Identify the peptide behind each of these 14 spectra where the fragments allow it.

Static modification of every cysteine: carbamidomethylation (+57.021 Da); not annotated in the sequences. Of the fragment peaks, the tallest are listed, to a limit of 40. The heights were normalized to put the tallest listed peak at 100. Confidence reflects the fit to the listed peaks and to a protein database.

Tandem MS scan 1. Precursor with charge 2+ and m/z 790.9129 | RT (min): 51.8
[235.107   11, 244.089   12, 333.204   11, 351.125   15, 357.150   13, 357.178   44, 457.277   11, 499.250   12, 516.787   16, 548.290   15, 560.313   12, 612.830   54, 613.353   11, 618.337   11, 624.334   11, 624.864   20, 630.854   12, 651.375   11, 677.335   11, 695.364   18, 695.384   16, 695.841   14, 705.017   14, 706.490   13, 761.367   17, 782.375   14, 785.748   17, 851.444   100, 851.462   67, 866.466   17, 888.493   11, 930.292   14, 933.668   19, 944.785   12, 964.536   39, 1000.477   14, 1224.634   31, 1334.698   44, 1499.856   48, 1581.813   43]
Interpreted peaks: y4 at 548.290, y5 +F at 695.364, y7 +GV at 851.444, y8 +I at 964.536, y10 +PY at 1224.634, y10++ at 612.830, y11++ +E at 677.335, b3 +LNE at 357.178
Proposed peptide: LNEPYIGVFNTWK
Match probability: 99%
Explained intensity: 35%
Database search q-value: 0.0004
Stretches of unproven order: L1-N2, P4-Y5, G7-V8, N10-K13

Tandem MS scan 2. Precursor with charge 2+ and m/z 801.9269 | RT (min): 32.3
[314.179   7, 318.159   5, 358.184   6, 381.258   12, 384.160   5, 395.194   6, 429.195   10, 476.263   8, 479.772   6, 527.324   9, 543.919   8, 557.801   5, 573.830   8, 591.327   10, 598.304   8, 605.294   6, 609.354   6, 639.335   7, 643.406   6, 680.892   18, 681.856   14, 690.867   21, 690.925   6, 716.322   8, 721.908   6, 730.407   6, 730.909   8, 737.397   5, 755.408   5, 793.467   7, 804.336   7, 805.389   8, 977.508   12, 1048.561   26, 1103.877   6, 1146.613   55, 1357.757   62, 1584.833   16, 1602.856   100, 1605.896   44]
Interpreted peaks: y8 at 977.508, y12 at 1357.757, b8 at 755.408, b8-H2O at 737.397
Proposed peptide: SGTPLVAEEKFAEPK
Match probability: 60%
Alternatives: DGTVVWRRLVCNK, 5%; something unlisted, 35%

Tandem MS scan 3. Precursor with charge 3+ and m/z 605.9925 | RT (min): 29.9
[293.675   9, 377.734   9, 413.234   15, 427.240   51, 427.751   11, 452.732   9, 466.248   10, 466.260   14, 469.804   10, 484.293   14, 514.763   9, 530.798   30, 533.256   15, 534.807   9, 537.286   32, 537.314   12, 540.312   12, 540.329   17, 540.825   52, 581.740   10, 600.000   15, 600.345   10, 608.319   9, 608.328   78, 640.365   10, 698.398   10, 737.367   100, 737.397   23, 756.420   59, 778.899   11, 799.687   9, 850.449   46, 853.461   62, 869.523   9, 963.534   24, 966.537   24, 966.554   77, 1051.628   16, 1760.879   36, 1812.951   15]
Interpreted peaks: y3 +YQR at 466.248, y4 +A at 537.286, y5 +A at 608.319, y6 +E at 737.367, y7 +I at 850.449, y8 +L at 963.534, y9++ +P at 530.798, b7 at 756.420, b8 +P at 853.461, b8++ at 427.240, b9 +L at 966.537, b10++ +I at 540.312, b12++ +EA at 640.365, parent-H2O+++ at 600.000
Proposed peptide: AKREEAAPLIEAAYQR
Match probability: 90%
Explained intensity: 49%
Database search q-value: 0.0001
Stretches of unproven order: A1-A7, Y14-R16

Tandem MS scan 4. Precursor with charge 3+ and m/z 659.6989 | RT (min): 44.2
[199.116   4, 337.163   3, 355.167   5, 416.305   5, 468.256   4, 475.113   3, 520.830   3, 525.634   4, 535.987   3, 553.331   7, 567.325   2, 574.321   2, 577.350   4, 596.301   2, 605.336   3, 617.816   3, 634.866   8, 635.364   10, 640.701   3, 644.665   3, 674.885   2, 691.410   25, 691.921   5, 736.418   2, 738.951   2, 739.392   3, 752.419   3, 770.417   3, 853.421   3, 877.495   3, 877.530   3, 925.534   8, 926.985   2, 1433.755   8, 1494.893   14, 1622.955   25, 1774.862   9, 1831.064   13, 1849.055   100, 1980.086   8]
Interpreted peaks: y3 +LRK at 416.305, y10++ at 577.350, y11++ +D at 634.866, y12++ +L at 691.410, y13 +I at 1494.893, y14 +Q at 1622.955, y16 +PE at 1849.055, y17+++ +A at 640.701, b4 at 355.167, y13-H2O++ at 738.951, y16-H2O at 1831.064, y11++ isotope at 635.364
Proposed peptide: GAPEQILDLANARPDLRK
Match probability: 90%
Explained intensity: 67%
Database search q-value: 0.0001
Stretches of unproven order: P3-E4, L9-D15, L16-K18

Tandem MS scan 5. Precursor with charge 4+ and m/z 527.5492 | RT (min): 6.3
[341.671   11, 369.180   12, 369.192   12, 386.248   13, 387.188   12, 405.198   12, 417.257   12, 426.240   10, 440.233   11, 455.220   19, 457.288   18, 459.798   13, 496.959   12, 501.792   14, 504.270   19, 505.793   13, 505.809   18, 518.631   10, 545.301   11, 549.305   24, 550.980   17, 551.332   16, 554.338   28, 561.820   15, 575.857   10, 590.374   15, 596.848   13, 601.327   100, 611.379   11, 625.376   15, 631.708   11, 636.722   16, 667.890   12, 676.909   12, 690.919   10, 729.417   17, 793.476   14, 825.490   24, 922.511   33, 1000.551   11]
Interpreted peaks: y3 +EEK at 405.198, y4 +V at 504.270, y5 +P at 601.327, y6 +K at 729.417, y9 +AAE at 1000.551, y10++ +P at 549.305, y14+++ at 518.631, y15+++ +P at 550.980, b4 at 457.288, b5 +P at 554.338, b6 +A at 625.376, b9++ +EKK at 505.809, b12+++ +PAA at 417.257, y3-H2O at 387.188, b15-H2O++ at 793.476, internal PAAE at 369.180, internal KPAE at 426.240, internal PVEE at 455.220
Proposed peptide: AEKKPAEKKPAAEKPVEEK
Match probability: 90%
Explained intensity: 55%
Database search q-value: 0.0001
Source protein: Histone H2B.6 (H2B, O23629)
Location: 5-23
Stretches of unproven order: A1-K4, E7-K9, E17-K19

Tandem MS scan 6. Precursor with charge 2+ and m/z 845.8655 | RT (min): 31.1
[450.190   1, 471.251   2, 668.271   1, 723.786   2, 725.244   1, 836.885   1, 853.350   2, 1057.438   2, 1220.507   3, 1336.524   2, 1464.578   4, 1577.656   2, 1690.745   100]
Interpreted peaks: y3 +CDR at 450.190, y5 +CD at 725.244, y6 +K at 853.350, y8 +GF at 1057.438, y9 +Y at 1220.507, y10++ +D at 668.271, y11 +E at 1464.578, y12 +L at 1577.656, b4 at 471.251, y11-H2O++ at 723.786, parent-H2O++ at 836.885, parent at 1690.745
Proposed peptide: LLEDYGFKCDCDR
Match probability: 90%
Explained intensity: 98%
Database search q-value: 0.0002
Stretches of unproven order: G6-F7, C9-D10, C11-R13

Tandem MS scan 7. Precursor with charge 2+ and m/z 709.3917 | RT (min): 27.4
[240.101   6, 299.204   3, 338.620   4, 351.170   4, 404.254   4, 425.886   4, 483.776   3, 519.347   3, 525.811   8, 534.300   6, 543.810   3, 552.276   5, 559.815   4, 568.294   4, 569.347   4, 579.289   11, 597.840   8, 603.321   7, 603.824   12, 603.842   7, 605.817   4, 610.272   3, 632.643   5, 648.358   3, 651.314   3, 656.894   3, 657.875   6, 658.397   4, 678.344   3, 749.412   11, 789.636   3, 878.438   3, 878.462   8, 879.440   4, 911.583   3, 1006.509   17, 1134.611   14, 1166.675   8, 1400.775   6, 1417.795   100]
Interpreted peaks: y5 at 579.289, y7 +GL at 749.412, y8 +E at 878.438, y9 +Q at 1006.509, y10 +K at 1134.611, y11++ +A at 603.321, parent at 1417.795, y8 isotope at 879.440
Proposed peptide: LVAKQEGLAEGFR
Match probability: 90%
Explained intensity: 52%
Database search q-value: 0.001
Stretches of unproven order: L1-V2, G7-L8, A9-R13

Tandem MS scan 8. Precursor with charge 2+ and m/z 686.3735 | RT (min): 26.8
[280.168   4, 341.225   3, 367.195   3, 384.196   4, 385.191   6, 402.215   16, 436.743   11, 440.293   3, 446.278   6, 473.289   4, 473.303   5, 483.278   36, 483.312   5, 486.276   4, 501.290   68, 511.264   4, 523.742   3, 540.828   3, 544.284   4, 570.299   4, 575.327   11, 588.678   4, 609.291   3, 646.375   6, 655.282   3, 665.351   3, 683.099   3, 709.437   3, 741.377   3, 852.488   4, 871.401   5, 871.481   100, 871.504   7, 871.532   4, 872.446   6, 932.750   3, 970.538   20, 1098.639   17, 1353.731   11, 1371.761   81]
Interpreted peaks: y4 at 446.278, y5 +E at 575.327, y9 at 871.481, y10 +V at 970.538, y11 +K at 1098.639, b3 +WSK at 402.215, b4 +V at 501.290, y11-H2O++ at 540.828, b3-NH3 at 385.191, b4-H2O at 483.278, a4 at 473.289, parent at 1371.761
Proposed peptide: WSKVPGAAEASIR
Match probability: 90%
Explained intensity: 74%
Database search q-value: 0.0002
Stretches of unproven order: W1-S2, P5-A8, A10-R13

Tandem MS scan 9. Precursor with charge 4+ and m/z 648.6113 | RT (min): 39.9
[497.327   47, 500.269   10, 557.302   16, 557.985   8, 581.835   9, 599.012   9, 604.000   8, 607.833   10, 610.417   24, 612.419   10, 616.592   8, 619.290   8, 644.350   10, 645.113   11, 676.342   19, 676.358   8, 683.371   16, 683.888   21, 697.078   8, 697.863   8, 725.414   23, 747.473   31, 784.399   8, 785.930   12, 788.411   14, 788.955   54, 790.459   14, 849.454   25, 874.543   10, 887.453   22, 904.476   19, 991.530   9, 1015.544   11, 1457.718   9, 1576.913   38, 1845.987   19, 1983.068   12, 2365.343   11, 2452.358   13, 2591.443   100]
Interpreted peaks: y4 at 497.327, y5 +I at 610.417, y6 +H at 747.473, y11++ at 683.888, y13 +PL at 1576.913, y13++ at 788.955, b6 at 676.342, b8 +PN at 887.453, b9 +K at 1015.544, b15++ at 849.454, b17++ +FH at 991.530, parent-NH3++++ at 644.350, parent at 2591.443, internal PLTIEE at 683.371
Proposed peptide: GAVYREPNKPLTIEEFHIPRPK
Match probability: 90%
Explained intensity: 59%
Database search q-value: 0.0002
Stretches of unproven order: G1-E6, P7-N8, P10-L11, T12-E15, P19-K22

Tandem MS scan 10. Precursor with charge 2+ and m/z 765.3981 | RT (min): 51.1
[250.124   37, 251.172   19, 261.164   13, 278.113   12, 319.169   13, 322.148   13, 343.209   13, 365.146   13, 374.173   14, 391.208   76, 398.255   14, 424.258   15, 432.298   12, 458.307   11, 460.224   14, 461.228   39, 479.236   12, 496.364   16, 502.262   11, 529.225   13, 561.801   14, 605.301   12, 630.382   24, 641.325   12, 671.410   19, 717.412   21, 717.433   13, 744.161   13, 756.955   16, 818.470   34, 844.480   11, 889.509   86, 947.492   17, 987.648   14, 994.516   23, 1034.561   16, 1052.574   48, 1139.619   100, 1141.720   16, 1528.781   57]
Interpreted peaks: y5 at 630.382, y6 +S at 717.412, y7 +T at 818.470, y8 +A at 889.509, y9 +Y at 1052.574, b2 +NY at 278.113, y9-H2O at 1034.561, b3-NH3 at 374.173, b4-H2O at 460.224, a2 at 250.124
Proposed peptide: NYISYATSLLQEK
Match probability: 99%
Explained intensity: 32%
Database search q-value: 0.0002
Stretches of unproven order: N1-Y2, I3-S4, L9-K13

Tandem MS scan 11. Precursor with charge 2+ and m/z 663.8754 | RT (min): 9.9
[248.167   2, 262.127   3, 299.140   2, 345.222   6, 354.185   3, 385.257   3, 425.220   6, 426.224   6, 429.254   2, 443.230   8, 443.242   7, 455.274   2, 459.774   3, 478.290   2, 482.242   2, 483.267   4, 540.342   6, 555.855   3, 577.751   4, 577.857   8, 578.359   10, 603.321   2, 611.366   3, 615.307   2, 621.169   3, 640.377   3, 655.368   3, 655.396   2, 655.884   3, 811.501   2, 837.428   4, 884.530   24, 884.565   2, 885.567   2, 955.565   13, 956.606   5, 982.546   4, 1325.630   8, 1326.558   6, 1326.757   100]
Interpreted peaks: y2 +TK at 248.167, y3 +P at 345.222, y8 at 884.530, y9 +A at 955.565, y9++ at 478.290, y11++ +AK at 577.857, b5 at 443.230, b10 at 982.546, b4-H2O at 354.185, b5-H2O at 425.220, b9-NH3 at 837.428, b10-NH3++ at 483.267, parent-NH3++ at 655.368, parent at 1326.757, internal PSN at 299.140, y11++ isotope at 578.359
Proposed peptide: GDAKAPSNLKPTK
Match probability: 90%
Explained intensity: 70%
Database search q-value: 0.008
Stretches of unproven order: G1-D2, A3-K4, P6-K10, T12-K13

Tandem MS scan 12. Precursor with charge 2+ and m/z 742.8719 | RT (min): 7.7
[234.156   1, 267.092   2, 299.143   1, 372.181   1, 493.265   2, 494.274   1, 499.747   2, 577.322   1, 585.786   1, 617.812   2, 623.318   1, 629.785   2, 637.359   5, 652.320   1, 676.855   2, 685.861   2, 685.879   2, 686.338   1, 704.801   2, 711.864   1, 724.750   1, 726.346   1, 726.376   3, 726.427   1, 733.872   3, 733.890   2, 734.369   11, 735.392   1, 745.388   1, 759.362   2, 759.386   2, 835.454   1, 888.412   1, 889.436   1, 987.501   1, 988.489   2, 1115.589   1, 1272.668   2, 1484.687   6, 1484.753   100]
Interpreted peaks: y5 at 493.265, y7 +HE at 759.362, y8 +E at 888.412, y10 +KV at 1115.589, y13++ +PSA at 685.861, b7 at 726.376, y13-H2O++ at 676.855, parent-H2O++ at 733.872, parent-NH3++ at 734.369, parent at 1484.753
Proposed peptide: NPSAKVEHEASTSK
Match probability: 90%
Explained intensity: 71%
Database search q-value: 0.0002
Stretches of unproven order: P2-A4, K5-V6, H8-E9, A10-K14

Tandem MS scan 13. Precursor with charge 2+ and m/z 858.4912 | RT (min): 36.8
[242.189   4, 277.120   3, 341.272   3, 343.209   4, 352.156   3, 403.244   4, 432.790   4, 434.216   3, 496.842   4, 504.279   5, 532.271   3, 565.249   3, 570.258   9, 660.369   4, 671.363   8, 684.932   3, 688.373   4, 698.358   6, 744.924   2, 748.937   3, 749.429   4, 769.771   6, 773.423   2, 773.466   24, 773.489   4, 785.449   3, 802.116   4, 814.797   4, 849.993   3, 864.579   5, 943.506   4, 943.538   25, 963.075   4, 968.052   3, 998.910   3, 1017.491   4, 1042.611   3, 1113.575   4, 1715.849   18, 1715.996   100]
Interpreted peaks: y6 at 749.429, y8 +PP at 943.538, y9 +V at 1042.611, y12++ +FEG at 688.373, b2 +LK at 242.189, b7 at 773.466, b14++ at 785.449, parent-NH3++ at 849.993, parent at 1715.996, internal PPPYDK at 698.358
Proposed peptide: LKVFEGVPPPYDKVK
Match probability: 90%
Explained intensity: 57%
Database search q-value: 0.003
Source protein: Large ribosomal subunit protein uL13y (RPL13AB, Q9LRX8)
Location: 107-121
Stretches of unproven order: L1-K2, F4-G6, P10-V14

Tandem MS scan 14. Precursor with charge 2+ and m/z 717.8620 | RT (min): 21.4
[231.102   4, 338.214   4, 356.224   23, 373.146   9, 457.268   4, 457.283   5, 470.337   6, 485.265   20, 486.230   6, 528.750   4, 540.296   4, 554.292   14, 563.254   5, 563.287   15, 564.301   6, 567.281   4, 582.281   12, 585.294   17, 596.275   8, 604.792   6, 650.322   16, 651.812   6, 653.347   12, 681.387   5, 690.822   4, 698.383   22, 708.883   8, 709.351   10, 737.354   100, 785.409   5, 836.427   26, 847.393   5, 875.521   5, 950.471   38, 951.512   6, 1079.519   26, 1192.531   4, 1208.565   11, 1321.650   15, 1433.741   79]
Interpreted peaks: y5 at 563.287, y6 +S at 650.322, y7 +S at 737.354, y8 +V at 836.427, y9 +N at 950.471, y10 +E at 1079.519, y11 +E at 1208.565, y12 +L at 1321.650, b3 +ILE at 356.224, b4 +E at 485.265, b6 +NV at 698.383, b7 +S at 785.409, y11-NH3++ at 596.275, b3-H2O at 338.214, b5-NH3 at 582.281, parent-NH3++ at 709.351, internal LEEN at 486.230
Proposed peptide: ILEENVSSSTAER
Match probability: 99%
Explained intensity: 62%
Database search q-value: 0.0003
Stretches of unproven order: S9-R13

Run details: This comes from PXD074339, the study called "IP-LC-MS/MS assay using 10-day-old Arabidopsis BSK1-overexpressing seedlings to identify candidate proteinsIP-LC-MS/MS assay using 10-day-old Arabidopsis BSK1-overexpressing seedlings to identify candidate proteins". The sample was sourced from Arabidopsis thaliana. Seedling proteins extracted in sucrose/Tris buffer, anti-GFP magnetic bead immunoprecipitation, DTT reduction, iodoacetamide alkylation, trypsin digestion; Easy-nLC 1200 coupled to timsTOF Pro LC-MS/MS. Recorded for this sample: material: seedlings; time: 10 days; extract: anti-GFP immunoprecipitation. Digestion protease: trypsin. For these measurements the instrument was timsTOF Pro and fragmentation was done by CID.